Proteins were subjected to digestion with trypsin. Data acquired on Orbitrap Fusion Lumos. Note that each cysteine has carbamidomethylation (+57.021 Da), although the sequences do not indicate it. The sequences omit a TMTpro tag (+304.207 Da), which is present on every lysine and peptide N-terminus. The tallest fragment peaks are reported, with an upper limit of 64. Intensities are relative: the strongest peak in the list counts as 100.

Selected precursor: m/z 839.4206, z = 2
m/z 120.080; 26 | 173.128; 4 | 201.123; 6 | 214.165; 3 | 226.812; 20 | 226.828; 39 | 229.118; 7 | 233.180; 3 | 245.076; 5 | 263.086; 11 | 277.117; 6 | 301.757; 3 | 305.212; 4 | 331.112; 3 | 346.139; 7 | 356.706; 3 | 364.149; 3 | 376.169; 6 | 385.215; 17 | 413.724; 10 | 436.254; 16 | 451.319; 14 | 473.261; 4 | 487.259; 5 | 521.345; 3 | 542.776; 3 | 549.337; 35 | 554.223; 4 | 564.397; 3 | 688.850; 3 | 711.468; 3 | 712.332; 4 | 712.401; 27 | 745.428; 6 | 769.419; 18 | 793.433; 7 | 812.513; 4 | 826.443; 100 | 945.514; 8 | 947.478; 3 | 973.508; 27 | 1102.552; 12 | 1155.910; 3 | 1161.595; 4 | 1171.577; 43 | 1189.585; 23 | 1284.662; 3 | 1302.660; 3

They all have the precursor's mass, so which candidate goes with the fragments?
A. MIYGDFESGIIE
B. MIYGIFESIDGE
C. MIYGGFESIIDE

Candidate C, MIYGGFESIIDE. Ion matches (b and y): 4 for A, 4 for B and 11 for C.

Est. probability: 0.99
Fragment ions: b5 (826.44) | b8-H2O (1171.58) | b2 (549.34) | b6 (973.51) | b3 (712.40) | immonium F (120.08) | b8 (1189.59) | b4 (769.42) | b1 (436.25) | b7 (1102.55) | y2 (263.09) | a6 (945.51) | ID internal (229.12) | FES-H2O internal (346.14) | SI internal (201.12) | y3 (376.17) | FE internal (277.12) | y2-H2O (245.08) | tag ion (305.21) | a8 (1161.60) | SI-CO internal (173.13) | FES internal (364.15) | b9 (1302.66) | a2 (521.35) | b9-H2O (1284.66)